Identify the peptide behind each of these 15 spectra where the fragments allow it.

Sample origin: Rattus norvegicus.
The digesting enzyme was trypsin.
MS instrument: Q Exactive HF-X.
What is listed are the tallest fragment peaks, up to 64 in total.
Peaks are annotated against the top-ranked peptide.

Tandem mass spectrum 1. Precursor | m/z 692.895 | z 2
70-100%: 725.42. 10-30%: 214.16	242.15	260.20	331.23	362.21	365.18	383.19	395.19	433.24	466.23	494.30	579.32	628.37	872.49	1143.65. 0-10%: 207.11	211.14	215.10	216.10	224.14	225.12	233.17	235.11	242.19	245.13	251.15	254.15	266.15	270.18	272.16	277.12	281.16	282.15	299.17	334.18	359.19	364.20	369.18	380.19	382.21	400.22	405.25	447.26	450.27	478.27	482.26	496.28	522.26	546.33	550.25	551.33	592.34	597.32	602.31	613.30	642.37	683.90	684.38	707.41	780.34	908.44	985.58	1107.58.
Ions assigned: 260.20 [y2], 331.23 [y3], 628.37 [y6], 725.42 [y7], 872.49 [y8], 985.58 [y9], 1143.65 [y11], 242.15 [b2], 299.17 [b3], 400.22 [b4], 707.41 [y7-H2O], 224.14 [b2-H2O], 225.12 [b2-NH3], 281.16 [b3-H2O], 282.15 [b3-NH3], 382.21 [b4-H2O], 383.19 [b4-NH3], 496.28 [b5-NH3], 642.37 [b6-H2O], 1107.58 [b11-H2O], 683.90 [precursor-H2O^2], 684.38 [precursor-NH3^2], 245.13 [int FP], 254.15 [int LGT-H2O], 266.15 [int PPA], 272.16 [int LGT], 362.21 [int TLF], 369.18 [int PAEA], 466.23 [int PPAEA], 482.26 [int PAEAL]
Leading candidate: QLGTLFPPAEALK
P(correct): 99%
Modified residues: none; Calculated monoisotopic mass: 1383.7762 Da; Organism: Rattus norvegicus; Observed mass: 1383.775 Da

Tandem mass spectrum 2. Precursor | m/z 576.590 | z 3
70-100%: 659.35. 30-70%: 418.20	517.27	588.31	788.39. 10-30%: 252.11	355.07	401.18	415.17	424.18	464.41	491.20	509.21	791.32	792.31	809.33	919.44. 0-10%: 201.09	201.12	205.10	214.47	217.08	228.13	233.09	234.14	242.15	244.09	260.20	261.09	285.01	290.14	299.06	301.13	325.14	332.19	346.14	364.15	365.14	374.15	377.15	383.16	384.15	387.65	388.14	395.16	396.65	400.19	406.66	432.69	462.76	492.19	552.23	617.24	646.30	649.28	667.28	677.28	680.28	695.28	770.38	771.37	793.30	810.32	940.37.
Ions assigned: 418.20 [y3], 517.27 [y4], 588.31 [y5], 659.35 [y6], 788.39 [y7], 919.44 [y8], 395.16 [b3], 509.21 [b4], 695.28 [b5], 809.33 [b6], 940.37 [b7], 400.19 [y3-H2O], 401.18 [y3-NH3], 201.09 [y3-NH3^2], 770.38 [y7-H2O], 771.37 [y7-NH3], 377.15 [b3-H2O], 491.20 [b4-H2O], 492.19 [b4-NH3], 677.28 [b5-H2O], 791.32 [b6-H2O], 792.31 [b6-NH3], 396.65 [b6-NH3^2], 242.15 [int AAV], 244.09 [int QD], 252.11 [int HN], 261.09 [int ME], 301.13 [int NW], 415.17 [int NWN], 552.23 [int HNWN]
Leading candidate: EQHNWNMEAAVQDR
P(correct): 99%
Modified residues: none; Calculated monoisotopic mass: 1726.7482 Da; Observed mass: 1726.748 Da

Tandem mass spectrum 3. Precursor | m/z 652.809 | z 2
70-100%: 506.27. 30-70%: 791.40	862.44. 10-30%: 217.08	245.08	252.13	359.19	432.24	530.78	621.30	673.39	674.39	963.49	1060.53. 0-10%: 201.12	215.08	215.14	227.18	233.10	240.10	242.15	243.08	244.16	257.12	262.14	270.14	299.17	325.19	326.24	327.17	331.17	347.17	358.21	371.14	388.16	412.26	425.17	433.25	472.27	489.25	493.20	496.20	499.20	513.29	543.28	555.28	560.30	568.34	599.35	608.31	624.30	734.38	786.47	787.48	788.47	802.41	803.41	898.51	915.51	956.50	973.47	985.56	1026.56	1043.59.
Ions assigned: 506.27 [y4], 621.30 [y5], 734.38 [y6], 791.40 [y7], 862.44 [y8], 963.49 [y9], 1060.53 [y10], 530.78 [y10^2], 245.08 [b2], 489.25 [y4-NH3], 425.17 [b4-H2O], 496.20 [b5-H2O], 217.08 [a2], 242.15 [int AGL], 555.28 [int PTAGLD]
Leading candidate: DEPTAGLDPFSR
P(correct): 99%
Modified residues: none; Calculated monoisotopic mass: 1303.6044 Da; Observed mass: 1303.603 Da

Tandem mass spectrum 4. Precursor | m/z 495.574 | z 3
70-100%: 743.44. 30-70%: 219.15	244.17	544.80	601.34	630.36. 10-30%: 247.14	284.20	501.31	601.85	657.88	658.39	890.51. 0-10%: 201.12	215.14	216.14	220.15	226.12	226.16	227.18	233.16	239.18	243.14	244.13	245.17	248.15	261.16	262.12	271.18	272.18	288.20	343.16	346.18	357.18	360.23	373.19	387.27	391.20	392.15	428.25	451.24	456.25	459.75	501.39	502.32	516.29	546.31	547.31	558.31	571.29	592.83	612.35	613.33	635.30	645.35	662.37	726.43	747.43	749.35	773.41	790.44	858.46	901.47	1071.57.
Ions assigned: 244.17 [y2], 635.30 [y5], 749.35 [y6], 244.13 [b2], 391.20 [b3], 226.12 [b2-H2O], 373.19 [b3-H2O], 571.29 [b5-H2O]
Leading candidate: DKFPTFNFEDPK
P(correct): 65%
Observed mass: 1483.700 Da

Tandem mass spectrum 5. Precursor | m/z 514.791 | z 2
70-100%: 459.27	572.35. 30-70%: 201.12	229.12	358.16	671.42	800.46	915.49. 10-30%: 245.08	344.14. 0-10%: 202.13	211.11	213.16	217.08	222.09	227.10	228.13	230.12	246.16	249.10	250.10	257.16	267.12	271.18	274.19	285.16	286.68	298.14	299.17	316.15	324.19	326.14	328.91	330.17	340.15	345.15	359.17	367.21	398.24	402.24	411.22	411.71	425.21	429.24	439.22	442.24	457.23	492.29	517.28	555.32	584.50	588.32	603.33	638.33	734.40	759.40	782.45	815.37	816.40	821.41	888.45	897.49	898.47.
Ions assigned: 274.19 [y2], 402.24 [y3], 459.27 [y4], 572.35 [y5], 286.68 [y5^2], 671.42 [y6], 800.46 [y7], 915.49 [y8], 229.12 [b2], 358.16 [b3], 457.23 [b4], 257.16 [y2-NH3], 442.24 [y4-NH3], 555.32 [y5-NH3], 782.45 [y7-H2O], 897.49 [y8-H2O], 898.47 [y8-NH3], 211.11 [b2-H2O], 340.15 [b3-H2O], 439.22 [b4-H2O], 201.12 [a2], 330.17 [a3], 213.16 [int VI], 299.17 [int IGQ], 398.24 [int VIGQ]
Leading candidate: IDEVIGQVR
P(correct): 99%
Modified residues: none; Calculated monoisotopic mass: 1027.5662 Da; Observed mass: 1027.567 Da

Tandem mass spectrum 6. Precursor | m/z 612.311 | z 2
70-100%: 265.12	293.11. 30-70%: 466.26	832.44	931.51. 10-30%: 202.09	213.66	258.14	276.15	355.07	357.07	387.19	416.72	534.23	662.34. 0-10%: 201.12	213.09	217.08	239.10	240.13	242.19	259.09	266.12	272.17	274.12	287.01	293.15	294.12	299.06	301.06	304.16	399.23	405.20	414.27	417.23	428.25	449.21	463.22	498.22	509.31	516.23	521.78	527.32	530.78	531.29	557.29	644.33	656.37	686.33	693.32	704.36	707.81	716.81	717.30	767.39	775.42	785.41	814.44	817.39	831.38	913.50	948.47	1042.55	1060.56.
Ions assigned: 276.15 [y2], 405.20 [y3], 534.23 [y4], 662.34 [y5], 775.42 [y6], 832.44 [y7], 416.72 [y7^2], 931.51 [y8], 466.26 [y8^2], 1060.56 [y9], 530.78 [y9^2], 293.11 [b2], 449.21 [b4], 948.47 [b8], 258.14 [y2-H2O], 387.19 [y3-H2O], 516.23 [y4-H2O], 644.33 [y5-H2O], 814.44 [y7-H2O], 913.50 [y8-H2O], 1042.55 [y9-H2O], 521.78 [y9-H2O^2], 265.12 [a2], 428.25 [int GIKE]
Leading candidate: YEVGIKEEEK
P(correct): 99%
Modified residues: none; Calculated monoisotopic mass: 1222.6081 Da; Organism: Rattus norvegicus; Observed mass: 1222.607 Da

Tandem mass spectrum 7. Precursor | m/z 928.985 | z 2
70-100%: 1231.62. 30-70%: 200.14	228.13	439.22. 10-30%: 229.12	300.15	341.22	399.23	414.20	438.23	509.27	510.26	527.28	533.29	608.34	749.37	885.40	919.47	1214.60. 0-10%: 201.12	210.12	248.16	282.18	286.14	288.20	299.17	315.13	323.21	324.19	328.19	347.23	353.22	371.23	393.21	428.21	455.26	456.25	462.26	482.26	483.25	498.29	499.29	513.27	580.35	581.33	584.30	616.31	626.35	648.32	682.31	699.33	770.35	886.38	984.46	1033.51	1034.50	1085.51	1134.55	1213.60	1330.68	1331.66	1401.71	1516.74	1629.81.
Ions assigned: 248.16 [y2], 347.23 [y3], 462.26 [y4], 533.29 [y5], 648.32 [y6], 749.37 [y7], 919.47 [y9], 1033.51 [y10], 1134.55 [y11], 1231.62 [y12], 616.31 [y12^2], 1330.68 [y13], 1401.71 [y14], 1516.74 [y15], 1629.81 [y16], 228.13 [b2], 341.22 [b3], 456.25 [b4], 527.28 [b5], 626.35 [b6], 1213.60 [y12-H2O], 1214.60 [y12-NH3], 210.12 [b2-H2O], 323.21 [b3-H2O], 324.19 [b3-NH3], 438.23 [b4-H2O], 439.22 [b4-NH3], 509.27 [b5-H2O], 510.26 [b5-NH3], 608.34 [b6-H2O], 200.14 [a2], 286.14 [int DAV], 584.30 [int PTNGLT]
Leading candidate: QVLDAVPTNGLTDADVTK
P(correct): 99%
Modified residues: none; Calculated monoisotopic mass: 1855.9527 Da; Organism: Rattus norvegicus; Observed mass: 1855.955 Da

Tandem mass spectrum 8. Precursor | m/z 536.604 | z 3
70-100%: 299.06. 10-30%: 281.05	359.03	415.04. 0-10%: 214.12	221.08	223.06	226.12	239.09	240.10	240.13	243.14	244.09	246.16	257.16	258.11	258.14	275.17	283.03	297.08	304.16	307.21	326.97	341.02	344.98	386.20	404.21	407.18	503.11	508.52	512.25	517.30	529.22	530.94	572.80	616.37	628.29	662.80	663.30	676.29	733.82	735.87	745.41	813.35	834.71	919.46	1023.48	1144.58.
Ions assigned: 275.17 [y2], 404.21 [y3], 517.30 [y4], 616.37 [y5], 745.41 [y6], 919.46 [y8], 1144.58 [y10], 572.80 [y10^2], 257.16 [y2-H2O], 258.14 [y2-NH3], 386.20 [y3-H2O]
Leading candidate: M(+15.99)TSKPQSSEVLEQK
P(correct): 90%
Modified residues: oxidation on M1; Calculated monoisotopic mass: 1606.7872 Da; Organism: Rattus norvegicus; Observed mass: 1606.790 Da

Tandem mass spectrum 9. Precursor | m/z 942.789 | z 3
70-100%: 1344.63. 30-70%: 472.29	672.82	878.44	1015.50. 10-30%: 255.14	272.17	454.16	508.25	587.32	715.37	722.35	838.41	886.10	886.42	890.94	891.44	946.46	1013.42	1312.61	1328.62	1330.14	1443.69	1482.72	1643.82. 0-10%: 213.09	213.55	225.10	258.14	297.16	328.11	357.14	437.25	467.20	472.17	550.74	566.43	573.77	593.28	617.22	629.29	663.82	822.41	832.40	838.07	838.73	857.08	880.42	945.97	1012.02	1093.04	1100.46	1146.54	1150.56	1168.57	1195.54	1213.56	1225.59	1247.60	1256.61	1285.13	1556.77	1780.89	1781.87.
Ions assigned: 272.17 [y2], 472.29 [y4], 587.32 [y5], 715.37 [y6], 878.44 [y7], 1015.50 [y8], 508.25 [y8^2], 1146.54 [y9], 573.77 [y9^2], 1247.60 [y10], 1344.63 [y11], 672.82 [y11^2], 1443.69 [y12], 722.35 [y12^2], 1556.77 [y13], 1643.82 [y14], 822.41 [y14^2], 1780.89 [y15], 890.94 [y15^2], 1093.04 [y18^2], 1150.56 [y19^2], 1256.61 [y21^2], 1285.13 [y22^2], 1328.62 [y23^2], 258.14 [b3], 1482.72 [b14], 663.82 [y11-H2O^2], 945.97 [y16-H2O^2], 946.46 [y16-NH3^2], 297.16 [b4-H2O], 832.40 [b16-NH3^2], 357.14 [int SGPD], 437.25 [int HSIV], 891.44 [y15^2 13C]
Leading candidate: AVSGPDDYLQHSIVPTMHYQDSLPR
P(correct): 99%
Modified residues: none; Calculated monoisotopic mass: 2825.3443 Da; Organism: Rattus norvegicus; Observed mass: 2825.345 Da

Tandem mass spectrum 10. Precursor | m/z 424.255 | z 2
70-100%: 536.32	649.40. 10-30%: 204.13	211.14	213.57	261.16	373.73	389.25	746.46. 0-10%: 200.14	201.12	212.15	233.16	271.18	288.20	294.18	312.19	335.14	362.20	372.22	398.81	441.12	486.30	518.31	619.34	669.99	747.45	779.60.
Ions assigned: 288.20 [y2], 389.25 [y3], 536.32 [y4], 649.40 [y5], 746.46 [y6], 373.73 [y6^2], 312.19 [b3], 271.18 [y2-NH3], 372.22 [y3-NH3], 518.31 [y4-H2O], 294.18 [b3-H2O], 261.16 [int LF]
Leading candidate: TPLFTLR
P(correct): 99%
Modified residues: none; Calculated monoisotopic mass: 846.4963 Da; Organism: Rattus norvegicus; Observed mass: 846.495 Da

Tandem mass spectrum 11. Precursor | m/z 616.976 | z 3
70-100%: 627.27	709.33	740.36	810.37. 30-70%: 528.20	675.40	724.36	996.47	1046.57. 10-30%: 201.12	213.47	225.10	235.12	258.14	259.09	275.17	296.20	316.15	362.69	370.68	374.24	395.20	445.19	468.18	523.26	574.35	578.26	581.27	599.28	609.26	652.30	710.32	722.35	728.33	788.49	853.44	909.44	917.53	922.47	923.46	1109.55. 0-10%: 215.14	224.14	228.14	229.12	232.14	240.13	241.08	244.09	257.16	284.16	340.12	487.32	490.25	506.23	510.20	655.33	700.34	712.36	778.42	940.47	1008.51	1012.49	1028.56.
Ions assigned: 232.14 [y2], 395.20 [y3], 523.26 [y4], 652.30 [y5], 709.33 [y6], 810.37 [y7], 909.44 [y8], 996.47 [y9], 1109.55 [y10], 225.10 [b2], 528.20 [b5], 627.27 [b6], 740.36 [b7], 370.68 [b7^2], 853.44 [b8], 940.47 [b9], 506.23 [y4-NH3], 510.20 [b5-H2O], 609.26 [b6-H2O], 722.35 [b7-H2O], 922.47 [b9-H2O], 599.28 [a6], 712.36 [a7], 316.15 [int TDV]
Leading candidate: HSSTDVLLSVTGEQYGR
P(correct): 99%
Modified residues: none; Calculated monoisotopic mass: 1847.9014 Da; Organism: Rattus norvegicus; Observed mass: 1847.906 Da

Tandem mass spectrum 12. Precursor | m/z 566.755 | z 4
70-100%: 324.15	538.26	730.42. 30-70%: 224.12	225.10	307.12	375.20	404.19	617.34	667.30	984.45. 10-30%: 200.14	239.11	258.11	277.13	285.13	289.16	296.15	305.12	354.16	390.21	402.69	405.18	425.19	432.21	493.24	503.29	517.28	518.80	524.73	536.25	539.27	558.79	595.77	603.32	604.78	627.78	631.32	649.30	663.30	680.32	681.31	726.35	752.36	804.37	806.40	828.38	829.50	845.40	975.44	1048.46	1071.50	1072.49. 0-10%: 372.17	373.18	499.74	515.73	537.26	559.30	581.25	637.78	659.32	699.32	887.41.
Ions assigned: 375.20 [y3], 538.26 [y4], 667.30 [y5], 804.37 [y6], 402.69 [y6^2], 1048.46 [y8], 524.73 [y8^2], 324.15 [b2], 425.19 [b3], 845.40 [b7], 649.30 [y5-H2O], 887.41 [y7-CH4SO], 515.73 [y8-H2O^2], 627.78 [y10-H2O^2], 581.25 [b5-H2O], 680.32 [b6-H2O], 296.15 [a2], 354.16 [int FHS-H2O], 372.17 [int FHS]
Leading candidate: WHTSSVFFHSPM(+15.99)HEYAER
P(correct): 75%
Other contenders: WHTSSVFFHSP(+15.99)MHEYAER (10%)
The site of the modification is ambiguous.
Organism: Rattus norvegicus; Observed mass: 2262.991 Da

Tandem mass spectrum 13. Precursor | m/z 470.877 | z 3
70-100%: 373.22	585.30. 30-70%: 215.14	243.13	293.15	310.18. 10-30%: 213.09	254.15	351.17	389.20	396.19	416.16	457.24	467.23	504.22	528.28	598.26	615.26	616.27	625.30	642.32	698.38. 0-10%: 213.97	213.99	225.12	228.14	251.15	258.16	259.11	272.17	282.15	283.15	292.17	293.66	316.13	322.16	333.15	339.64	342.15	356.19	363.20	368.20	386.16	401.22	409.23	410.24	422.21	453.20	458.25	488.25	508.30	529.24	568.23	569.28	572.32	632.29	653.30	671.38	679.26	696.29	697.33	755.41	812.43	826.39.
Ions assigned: 322.16 [y2], 453.20 [y3], 568.23 [y4], 696.29 [y5], 416.16 [b3], 529.24 [b4], 616.27 [b5], 422.21 [b7^2], 258.16 [y2-CH4SO], 389.20 [y3-CH4SO], 632.29 [y5-CH4SO], 679.26 [y5-NH3], 339.64 [y5-H2O^2], 598.26 [b5-H2O], 697.33 [b6-H2O], 826.39 [b7-NH3]
Leading candidate: DYHISVQDMM(+15.99)R
P(correct): 70%
Other contenders: DYHISVQDM(+15.99)MR (20%)
The site of the modification is ambiguous.
Organism: Rattus norvegicus; Observed mass: 1409.609 Da

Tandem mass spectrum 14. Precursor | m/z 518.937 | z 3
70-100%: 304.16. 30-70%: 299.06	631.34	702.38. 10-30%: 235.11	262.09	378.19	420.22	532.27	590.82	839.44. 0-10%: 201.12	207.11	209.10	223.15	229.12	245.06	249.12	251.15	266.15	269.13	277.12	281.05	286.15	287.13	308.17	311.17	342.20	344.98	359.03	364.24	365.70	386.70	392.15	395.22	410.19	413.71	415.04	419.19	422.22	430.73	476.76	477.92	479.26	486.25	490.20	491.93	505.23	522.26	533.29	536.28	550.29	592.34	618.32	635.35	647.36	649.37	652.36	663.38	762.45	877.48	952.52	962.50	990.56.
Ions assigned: 304.16 [y2], 419.19 [y3], 532.27 [y4], 631.34 [y5], 702.38 [y6], 839.44 [y7], 420.22 [y7^2], 952.52 [y8], 476.76 [y8^2], 590.82 [y10^2], 647.36 [y11^2], 262.09 [b2], 490.20 [b4], 286.15 [y2-H2O], 287.13 [y2-NH3], 245.06 [b2-NH3], 311.17 [b3-CH4SO], 229.12 [int LD], 251.15 [int IH], 308.17 [int HAV], 342.20 [int LDI], 479.26 [int DIIH]
Leading candidate: NM(+15.99)LDIIHAVIDER
P(correct): 99%
Modified residues: oxidation on M2; Calculated monoisotopic mass: 1553.7872 Da; Organism: Rattus norvegicus; Observed mass: 1553.789 Da

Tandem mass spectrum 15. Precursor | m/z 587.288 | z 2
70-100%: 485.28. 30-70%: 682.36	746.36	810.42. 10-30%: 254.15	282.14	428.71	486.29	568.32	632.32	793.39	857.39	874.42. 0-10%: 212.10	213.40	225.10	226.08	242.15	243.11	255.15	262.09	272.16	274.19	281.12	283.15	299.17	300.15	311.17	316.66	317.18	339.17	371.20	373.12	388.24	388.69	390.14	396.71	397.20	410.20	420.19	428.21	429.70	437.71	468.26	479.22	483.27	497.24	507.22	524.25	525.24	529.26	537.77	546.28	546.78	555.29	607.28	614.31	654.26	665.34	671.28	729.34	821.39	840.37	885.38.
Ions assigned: 274.19 [y2], 485.28 [y4], 632.32 [y5], 316.66 [y5^2], 746.36 [y6], 874.42 [y7], 437.71 [y7^2], 300.15 [b3], 428.21 [b4], 371.20 [y3-NH3], 468.26 [y4-NH3], 568.32 [y5-CH4SO], 682.36 [y6-CH4SO], 729.34 [y6-NH3], 810.42 [y7-CH4SO], 857.39 [y7-NH3], 282.14 [b3-H2O], 410.20 [b4-H2O], 524.25 [b5-H2O], 525.24 [b5-NH3], 671.28 [b6-H2O], 272.16 [a3], 212.10 [int PN], 242.15 [int IQ], 299.17 [int GIQ], 311.17 [int PNV], 390.14 [int QNM(+15.99)]
Leading candidate: EGIQNM(+15.99)PNVR
P(correct): 99%
Modified residues: oxidation on M6; Calculated monoisotopic mass: 1172.5608 Da; Organism: Rattus norvegicus; Observed mass: 1172.561 Da